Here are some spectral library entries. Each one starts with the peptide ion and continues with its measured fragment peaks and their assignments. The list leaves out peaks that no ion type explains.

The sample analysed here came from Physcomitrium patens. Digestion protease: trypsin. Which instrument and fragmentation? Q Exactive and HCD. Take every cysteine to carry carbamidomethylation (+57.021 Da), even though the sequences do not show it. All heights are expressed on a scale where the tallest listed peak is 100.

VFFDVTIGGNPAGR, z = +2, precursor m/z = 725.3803
120.081 75 Imm-F
175.119 6 y1
183.113 3 internal VT-H2O
201.124 4 internal VT
219.149 69 a2
232.141 5 y2
247.144 59 b2
263.103 14 internal FD
267.148 6 internal FF-CO
295.143 5 internal FF
362.170 12 internal FDV
383.203 8 y4-NH3
394.213 6 b3
400.231 18 y4
410.169 24 internal FFD
481.245 5 a4
509.240 27 b4
571.295 27 y6
611.294 3 y7-NH3
628.317 100 y7
741.402 46 y8
842.450 84 y9
941.522 20 y10
1056.535 25 y11
1203.614 29 y12
Confidence: 0.99